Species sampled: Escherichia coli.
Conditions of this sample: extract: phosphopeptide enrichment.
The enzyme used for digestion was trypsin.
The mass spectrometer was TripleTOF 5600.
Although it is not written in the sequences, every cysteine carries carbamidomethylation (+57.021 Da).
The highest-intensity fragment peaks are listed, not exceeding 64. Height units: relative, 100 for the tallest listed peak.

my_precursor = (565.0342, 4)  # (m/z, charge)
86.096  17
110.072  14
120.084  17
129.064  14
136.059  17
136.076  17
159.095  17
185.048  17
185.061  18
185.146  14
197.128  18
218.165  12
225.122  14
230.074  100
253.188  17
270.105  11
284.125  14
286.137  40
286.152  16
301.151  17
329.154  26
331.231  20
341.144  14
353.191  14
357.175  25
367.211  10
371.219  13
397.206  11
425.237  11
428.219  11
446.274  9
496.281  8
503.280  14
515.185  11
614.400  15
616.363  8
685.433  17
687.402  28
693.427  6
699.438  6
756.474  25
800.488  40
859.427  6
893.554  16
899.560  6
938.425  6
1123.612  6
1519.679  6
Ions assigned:
756.47 y7
86.10 imm(L/I)
685.43 y6
286.15 y2-NH3
614.40 y5
110.07 imm(H)
225.12 b2-H2O
Candidates: {"EIQETTWVFDDHAAIVVQR": "low, 60%"}
Neutral mass: 2256.108 Da